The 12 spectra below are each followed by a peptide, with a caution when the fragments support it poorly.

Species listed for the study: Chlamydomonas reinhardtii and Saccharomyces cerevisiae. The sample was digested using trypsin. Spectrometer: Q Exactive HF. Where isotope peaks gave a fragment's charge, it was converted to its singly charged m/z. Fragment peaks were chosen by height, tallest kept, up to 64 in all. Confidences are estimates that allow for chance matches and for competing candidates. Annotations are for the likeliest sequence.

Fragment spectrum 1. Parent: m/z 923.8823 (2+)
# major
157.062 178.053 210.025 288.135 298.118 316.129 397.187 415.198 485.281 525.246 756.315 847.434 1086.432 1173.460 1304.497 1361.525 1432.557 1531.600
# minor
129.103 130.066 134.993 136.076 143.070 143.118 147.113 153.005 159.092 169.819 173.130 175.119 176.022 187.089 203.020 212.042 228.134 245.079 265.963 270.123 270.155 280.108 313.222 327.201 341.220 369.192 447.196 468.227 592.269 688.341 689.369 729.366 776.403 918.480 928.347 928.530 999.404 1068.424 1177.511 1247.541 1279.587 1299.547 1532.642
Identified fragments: -
Call: not identified

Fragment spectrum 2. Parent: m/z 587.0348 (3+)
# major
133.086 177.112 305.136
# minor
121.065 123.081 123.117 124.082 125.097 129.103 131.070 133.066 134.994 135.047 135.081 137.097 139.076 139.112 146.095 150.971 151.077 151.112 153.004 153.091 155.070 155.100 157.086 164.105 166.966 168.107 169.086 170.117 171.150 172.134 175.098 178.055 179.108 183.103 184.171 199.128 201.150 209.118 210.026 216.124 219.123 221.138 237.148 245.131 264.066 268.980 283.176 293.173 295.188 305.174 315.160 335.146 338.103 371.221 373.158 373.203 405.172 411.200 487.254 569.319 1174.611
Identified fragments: -
Call: unassigned

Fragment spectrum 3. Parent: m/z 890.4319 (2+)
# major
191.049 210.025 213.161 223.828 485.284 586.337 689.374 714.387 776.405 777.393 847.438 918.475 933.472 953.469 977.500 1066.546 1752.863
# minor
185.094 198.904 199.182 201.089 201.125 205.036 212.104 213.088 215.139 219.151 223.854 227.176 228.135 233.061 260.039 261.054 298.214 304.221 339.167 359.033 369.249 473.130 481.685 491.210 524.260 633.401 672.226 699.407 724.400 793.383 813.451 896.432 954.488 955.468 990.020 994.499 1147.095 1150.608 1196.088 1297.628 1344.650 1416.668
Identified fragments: 689.374: y(5) | 776.405: y(6) +S | 847.438: y(7) +A | 918.475: y(8) +A | 228.135: b(2) +VQ
Call: VQDAFDWAASAWTRR
Match confidence: 0.70
Other candidates: nothing close

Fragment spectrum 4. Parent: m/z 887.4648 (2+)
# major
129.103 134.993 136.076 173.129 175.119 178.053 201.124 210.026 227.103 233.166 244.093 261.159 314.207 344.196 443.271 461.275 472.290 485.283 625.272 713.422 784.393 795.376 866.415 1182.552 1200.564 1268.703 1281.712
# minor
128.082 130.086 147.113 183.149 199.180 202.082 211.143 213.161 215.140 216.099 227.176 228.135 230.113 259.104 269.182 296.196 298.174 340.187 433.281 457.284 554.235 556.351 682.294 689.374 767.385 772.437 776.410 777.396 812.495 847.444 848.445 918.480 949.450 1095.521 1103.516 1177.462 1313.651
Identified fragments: -
Call: unassigned

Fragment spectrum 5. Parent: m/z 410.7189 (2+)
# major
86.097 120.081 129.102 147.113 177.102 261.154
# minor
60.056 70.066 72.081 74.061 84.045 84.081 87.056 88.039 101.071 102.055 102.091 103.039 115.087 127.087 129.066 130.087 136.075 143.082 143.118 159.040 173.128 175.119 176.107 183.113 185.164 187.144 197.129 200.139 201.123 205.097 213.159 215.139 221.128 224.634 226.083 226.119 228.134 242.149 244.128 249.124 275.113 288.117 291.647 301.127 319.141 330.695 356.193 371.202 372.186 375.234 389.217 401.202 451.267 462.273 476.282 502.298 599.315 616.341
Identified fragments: 147.113: y(1) +K | 261.154: y(2) +N | 389.217: y(3) +Q | 502.298: y(4) +L | 616.341: y(5) +N | 205.097: b(2) +GF | 319.141: b(3) +N | 129.102: y(1)-H2O | 130.087: y(1)-NH3 | 244.128: y(2)-NH3 | 371.202: y(3)-H2O | 372.186: y(3)-NH3 | 599.315: y(5)-NH3 | 301.127: b(3)-H2O | 177.102: a(2) | 200.139: internal NL-CO | 228.134: internal NL | 242.149: internal LQ | 356.193: internal NLQ | 84.045: Q-NH3 immonium | 84.081: K-NH3 immonium | 86.097: L/I immonium | 87.056: N immonium | 101.071: Q immonium | 120.081: F immonium
Call: GFNLQNK
Match confidence: 0.85
Other candidates: nothing close

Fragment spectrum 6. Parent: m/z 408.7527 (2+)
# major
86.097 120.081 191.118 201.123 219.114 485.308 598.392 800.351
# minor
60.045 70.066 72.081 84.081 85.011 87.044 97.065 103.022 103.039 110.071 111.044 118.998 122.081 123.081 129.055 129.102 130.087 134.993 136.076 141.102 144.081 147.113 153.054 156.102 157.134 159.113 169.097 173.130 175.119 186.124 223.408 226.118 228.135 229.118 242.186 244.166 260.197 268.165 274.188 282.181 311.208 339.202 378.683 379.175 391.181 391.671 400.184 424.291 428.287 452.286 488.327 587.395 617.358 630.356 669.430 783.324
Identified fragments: 147.113: y(1) +K | 260.197: y(2) +L | 428.287: y(4) +PA | 485.308: y(5) +G | 598.392: y(6) +L | 669.430: y(7) +A | 219.114: b(2) +FA | 129.102: y(1)-H2O | 130.087: y(1)-NH3 | 242.186: y(2)-H2O | 191.118: a(2) | 141.102: internal PA-CO | 169.097: internal PA | 226.118: internal GPA | 268.165: internal LGP | 282.181: internal PAL | 339.202: internal ALGP | 70.066: P immonium | 84.081: K-NH3 immonium | 86.097: L/I immonium | 120.081: F immonium
Call: FALGPALK
Match confidence: 0.95
Other candidates: nothing close

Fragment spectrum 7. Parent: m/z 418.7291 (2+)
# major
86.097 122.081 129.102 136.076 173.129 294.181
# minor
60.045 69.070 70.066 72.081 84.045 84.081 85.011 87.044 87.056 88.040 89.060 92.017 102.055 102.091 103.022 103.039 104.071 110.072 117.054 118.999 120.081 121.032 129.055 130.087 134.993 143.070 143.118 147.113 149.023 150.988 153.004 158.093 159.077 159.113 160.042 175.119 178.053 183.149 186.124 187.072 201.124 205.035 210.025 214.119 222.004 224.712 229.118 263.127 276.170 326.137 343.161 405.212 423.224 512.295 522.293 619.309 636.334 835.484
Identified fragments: 147.113: y(1) +K | 294.181: y(2) +F | 423.224: y(3) +E | 522.293: y(4) +V | 636.334: y(5) +N | 201.124: b(2) +SL | 129.102: y(1)-H2O | 130.087: y(1)-NH3 | 276.170: y(2)-H2O | 405.212: y(3)-H2O | 619.309: y(5)-NH3 | 60.045: a(1) | 173.129: a(2) | 186.124: internal NV-CO | 214.119: internal NV | 229.118: internal VE | 343.161: internal NVE | 72.081: V immonium | 84.045: E-H2O immonium | 84.081: K-NH3 immonium | 86.097: L/I immonium | 87.056: N immonium | 102.055: E immonium | 120.081: F immonium
Call: SLNVEFK
Match confidence: 0.90
Other candidates: nothing close

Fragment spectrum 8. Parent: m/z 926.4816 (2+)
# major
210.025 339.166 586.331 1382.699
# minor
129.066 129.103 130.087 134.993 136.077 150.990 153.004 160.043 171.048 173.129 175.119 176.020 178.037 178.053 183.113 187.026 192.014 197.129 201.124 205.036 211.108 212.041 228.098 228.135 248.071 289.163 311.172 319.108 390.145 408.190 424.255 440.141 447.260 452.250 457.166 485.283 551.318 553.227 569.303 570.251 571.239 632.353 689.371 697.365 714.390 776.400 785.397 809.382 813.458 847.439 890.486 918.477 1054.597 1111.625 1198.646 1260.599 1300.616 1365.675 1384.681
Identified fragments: -
Call: no peptide assigned

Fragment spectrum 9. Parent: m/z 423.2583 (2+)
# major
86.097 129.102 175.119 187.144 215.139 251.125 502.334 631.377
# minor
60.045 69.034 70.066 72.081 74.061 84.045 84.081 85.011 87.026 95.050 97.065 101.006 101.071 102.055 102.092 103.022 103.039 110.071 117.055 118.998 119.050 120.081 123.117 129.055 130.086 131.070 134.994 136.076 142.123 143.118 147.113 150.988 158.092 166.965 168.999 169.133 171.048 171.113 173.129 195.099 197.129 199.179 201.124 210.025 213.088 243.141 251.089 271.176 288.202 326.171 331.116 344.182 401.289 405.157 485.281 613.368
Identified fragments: 175.119: y(1) +R | 288.202: y(2) +I | 401.289: y(3) +L | 502.334: y(4) +T | 631.377: y(5) +E | 215.139: b(2) +TL | 344.182: b(3) +E | 158.092: y(1)-NH3 | 271.176: y(2)-NH3 | 613.368: y(5)-H2O | 197.129: b(2)-H2O | 326.171: b(3)-H2O | 74.061: a(1) | 187.144: a(2) | 84.045: E-H2O immonium | 86.097: L/I immonium | 102.055: E immonium
Call: TLETLIR
Match confidence: 0.75
Other candidates: nothing close

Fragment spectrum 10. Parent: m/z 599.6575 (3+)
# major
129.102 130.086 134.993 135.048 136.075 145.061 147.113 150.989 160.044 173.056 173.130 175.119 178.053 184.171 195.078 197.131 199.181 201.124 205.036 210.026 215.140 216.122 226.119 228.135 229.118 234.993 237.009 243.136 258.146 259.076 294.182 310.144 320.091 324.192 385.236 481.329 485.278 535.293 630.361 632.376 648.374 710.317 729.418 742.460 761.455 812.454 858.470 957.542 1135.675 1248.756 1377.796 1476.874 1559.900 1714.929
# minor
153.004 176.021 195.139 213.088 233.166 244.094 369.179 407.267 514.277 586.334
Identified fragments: -
Call: no reliable match

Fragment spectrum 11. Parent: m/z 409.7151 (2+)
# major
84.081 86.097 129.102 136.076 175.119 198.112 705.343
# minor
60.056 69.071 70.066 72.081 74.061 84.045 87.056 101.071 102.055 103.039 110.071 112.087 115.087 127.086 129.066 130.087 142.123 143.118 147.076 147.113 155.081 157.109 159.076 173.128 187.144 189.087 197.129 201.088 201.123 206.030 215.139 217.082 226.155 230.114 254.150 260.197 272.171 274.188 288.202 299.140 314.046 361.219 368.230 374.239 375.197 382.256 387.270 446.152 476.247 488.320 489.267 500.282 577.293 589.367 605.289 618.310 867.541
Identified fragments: 147.113: y(1) +K | 260.197: y(2) +L | 374.239: y(3) +N | 489.267: y(4) +D | 618.310: y(5) +E | 705.343: y(6) +S | 201.123: b(2) +IS | 129.102: y(1)-H2O | 130.087: y(1)-NH3 | 173.128: a(2) | 446.152: internal SEDN | 84.045: E-H2O immonium | 84.081: K-NH3 immonium | 86.097: L/I immonium | 87.056: N immonium | 102.055: E immonium
Call: ISEDNLK
Match confidence: 0.95
Other candidates: nothing close

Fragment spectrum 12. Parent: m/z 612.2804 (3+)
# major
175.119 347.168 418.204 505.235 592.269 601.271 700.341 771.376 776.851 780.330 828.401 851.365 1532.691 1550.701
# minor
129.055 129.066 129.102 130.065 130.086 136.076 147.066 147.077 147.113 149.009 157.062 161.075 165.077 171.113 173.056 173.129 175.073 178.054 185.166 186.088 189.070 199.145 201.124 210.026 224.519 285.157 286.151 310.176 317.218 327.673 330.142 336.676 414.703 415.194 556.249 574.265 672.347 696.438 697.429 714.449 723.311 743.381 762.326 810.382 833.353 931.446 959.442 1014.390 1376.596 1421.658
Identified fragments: 147.113: y(1) +K | 286.151: b(6)++ | 771.376: b(8) +AE | 828.401: b(9) +G | 414.703: b(9)++ | 129.102: y(1)-H2O | 130.086: y(1)-NH3 | 810.382: b(9)-H2O | 743.381: a(8)
Call: QRAAGSAEGSAGGDGGSGGTGK
Match confidence: 0.25
Other candidates: SGGQAAVEQVGEAM[+15.9949]DVDR, 0.10
Another sequence also explains some of the peaks.